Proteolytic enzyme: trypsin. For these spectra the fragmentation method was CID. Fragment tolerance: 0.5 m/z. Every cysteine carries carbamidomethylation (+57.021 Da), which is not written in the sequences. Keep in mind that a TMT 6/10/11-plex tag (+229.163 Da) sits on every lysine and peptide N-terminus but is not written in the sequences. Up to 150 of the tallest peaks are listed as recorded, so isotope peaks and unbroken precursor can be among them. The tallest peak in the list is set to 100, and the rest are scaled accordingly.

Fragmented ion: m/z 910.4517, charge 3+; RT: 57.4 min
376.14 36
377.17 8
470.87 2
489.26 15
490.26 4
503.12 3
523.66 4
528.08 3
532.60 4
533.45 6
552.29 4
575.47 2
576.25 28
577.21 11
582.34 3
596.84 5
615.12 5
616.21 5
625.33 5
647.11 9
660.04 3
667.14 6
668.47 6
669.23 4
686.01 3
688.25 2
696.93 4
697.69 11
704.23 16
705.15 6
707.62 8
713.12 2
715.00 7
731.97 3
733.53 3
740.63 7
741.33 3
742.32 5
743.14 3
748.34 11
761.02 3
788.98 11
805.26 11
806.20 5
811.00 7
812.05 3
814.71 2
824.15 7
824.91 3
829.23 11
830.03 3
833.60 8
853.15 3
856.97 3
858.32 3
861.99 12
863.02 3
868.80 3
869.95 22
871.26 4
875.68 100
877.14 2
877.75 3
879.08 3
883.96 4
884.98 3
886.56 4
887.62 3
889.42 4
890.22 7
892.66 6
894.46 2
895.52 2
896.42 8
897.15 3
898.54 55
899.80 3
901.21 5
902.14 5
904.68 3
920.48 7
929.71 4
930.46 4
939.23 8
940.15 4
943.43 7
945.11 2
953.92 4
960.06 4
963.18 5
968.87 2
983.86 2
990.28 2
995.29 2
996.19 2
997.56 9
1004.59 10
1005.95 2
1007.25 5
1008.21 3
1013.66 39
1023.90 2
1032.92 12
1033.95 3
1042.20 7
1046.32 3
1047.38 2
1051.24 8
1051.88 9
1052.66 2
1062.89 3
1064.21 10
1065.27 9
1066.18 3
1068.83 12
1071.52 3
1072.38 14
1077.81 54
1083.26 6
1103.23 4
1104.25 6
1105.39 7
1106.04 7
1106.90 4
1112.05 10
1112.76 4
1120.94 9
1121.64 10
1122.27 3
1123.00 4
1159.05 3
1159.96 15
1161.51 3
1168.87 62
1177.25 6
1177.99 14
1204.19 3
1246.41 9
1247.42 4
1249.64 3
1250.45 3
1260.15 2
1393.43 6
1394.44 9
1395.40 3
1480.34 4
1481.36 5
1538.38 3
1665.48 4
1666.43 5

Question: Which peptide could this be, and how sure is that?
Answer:
- GPGPEGSGAGSYFSGQGSDTGASLK | secure

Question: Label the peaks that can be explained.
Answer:
- 376.14: y1 +K
- 489.26: y2 +L
- 576.25: y3 +S
- 647.11: y4 +A
- 704.23: y5 +G
- 805.26: y6 +T
- 920.48: y7 +D
- 1064.21: y9 +GS
- 1249.64: y11 +GQ
- 667.14: b5
- 939.23: b9
- 1246.41: b12 +GSY
- 1393.43: b13 +F
- 697.69: b13^2
- 861.99: b17^2
- 1013.66: b20^2 +SDT
- 1077.81: b22^2 +GA
- 1120.94: b23^2 +S
- 1177.99: b24^2 +L
- 1004.59: b20-18^2
- 1032.92: b21-18^2
- 1112.05: b23-18^2
- 1168.87: b24-18^2
- 377.17: y1 iso1
- 490.26: y2 iso1
- 577.21: y3 iso1
- 705.15: y5 iso1
- 806.20: y6 iso1
- 940.15: b9 iso1
- 1247.42: b12 iso1
- 1250.45: y11 iso1